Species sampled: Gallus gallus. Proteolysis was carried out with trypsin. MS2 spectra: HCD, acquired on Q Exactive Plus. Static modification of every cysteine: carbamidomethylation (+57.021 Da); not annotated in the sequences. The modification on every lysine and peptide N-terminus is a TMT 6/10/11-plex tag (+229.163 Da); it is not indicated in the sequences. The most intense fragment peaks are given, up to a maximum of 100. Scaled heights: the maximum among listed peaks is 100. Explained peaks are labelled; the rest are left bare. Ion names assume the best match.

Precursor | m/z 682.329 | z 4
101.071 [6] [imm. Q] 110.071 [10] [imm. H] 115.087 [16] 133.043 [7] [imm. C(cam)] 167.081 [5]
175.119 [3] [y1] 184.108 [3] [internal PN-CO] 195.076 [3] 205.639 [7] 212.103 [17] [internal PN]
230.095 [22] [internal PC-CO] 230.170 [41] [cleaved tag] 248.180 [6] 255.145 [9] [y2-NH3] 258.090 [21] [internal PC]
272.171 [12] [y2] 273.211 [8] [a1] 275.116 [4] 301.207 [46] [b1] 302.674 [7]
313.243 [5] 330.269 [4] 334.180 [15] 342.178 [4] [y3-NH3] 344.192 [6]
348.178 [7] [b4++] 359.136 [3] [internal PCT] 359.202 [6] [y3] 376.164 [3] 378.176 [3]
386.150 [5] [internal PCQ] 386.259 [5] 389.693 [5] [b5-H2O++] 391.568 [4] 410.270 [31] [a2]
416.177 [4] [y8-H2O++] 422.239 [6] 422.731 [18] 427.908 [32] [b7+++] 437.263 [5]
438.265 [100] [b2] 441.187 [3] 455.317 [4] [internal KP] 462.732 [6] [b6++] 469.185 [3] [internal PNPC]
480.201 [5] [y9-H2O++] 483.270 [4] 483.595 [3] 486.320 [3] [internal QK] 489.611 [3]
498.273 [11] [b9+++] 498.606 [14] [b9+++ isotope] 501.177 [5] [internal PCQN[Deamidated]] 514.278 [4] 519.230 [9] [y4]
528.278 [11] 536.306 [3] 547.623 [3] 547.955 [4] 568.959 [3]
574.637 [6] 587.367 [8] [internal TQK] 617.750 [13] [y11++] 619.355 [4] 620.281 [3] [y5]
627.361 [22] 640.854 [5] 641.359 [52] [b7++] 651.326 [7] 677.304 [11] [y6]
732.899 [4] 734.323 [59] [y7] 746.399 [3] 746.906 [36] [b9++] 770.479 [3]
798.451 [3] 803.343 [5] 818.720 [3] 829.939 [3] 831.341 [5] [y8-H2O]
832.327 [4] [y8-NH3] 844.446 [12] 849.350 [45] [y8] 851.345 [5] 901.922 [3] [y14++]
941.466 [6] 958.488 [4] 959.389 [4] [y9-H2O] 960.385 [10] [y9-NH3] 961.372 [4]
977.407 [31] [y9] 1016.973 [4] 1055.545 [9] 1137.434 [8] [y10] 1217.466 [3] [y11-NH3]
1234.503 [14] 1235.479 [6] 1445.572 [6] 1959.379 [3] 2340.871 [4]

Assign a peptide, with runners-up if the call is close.
AHPCTQKPNPCQN[Deamidated]GGTCSPR, probability 0.99

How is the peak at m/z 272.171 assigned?
m/z 272.171 represents y2, namely the last 2 residues (PR), charge 1+.

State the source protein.
Agrin (AGRN, P31696), residues 1833 to 1852.

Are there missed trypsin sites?
Missed sites: 0.